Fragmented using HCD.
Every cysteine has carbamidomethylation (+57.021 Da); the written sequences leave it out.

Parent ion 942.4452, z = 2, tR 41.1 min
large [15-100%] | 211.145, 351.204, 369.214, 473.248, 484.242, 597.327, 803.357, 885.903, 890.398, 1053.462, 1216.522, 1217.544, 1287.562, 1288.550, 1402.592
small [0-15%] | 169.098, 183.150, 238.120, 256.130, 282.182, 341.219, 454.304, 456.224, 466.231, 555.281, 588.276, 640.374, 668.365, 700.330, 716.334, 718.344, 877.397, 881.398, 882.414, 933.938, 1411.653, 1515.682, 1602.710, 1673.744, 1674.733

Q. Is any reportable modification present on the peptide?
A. No.

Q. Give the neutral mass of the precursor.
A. Applying (m/z − 1.00728) × 2 yields 1882.876 Da.

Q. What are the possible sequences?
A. IPASLDAYYSSQDPNSR - 0.99

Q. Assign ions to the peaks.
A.
169.098	internal PA
183.150	a2
211.145	b2
238.120	internal PAS-H2O
256.130	internal PAS
282.182	b3
341.219	a4
351.204	b4-H2O
369.214	b4
456.224	y4-NH3
473.248	y4
484.242	internal PASLD
555.281	internal PASLDA
588.276	y5
597.327	b6
668.365	b7
716.334	y6
877.397	y16-NH3(2+)
885.903	y16(2+)
890.398	y8
933.938	precursor-NH3(2+)
1053.462	y9
1216.522	y10
1287.562	y11
1402.592	y12
1411.653	b13
1515.682	y13
1602.710	y14
1673.744	y15

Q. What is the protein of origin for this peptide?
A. Neuronal vesicle trafficking-associated protein 2 (NSG2, Q9Y328), residues 113 to 129.

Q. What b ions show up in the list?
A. b2, b3, b4, b6, b7 and b13.

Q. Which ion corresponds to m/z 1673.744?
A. m/z 1673.744 is labelled y15, which refers to the last 15 residues (ASLDAYYSSQDPNSR), charge 1+.

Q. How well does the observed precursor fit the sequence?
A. The theoretical m/z is 942.4421, which gives an error of +3.3 ppm.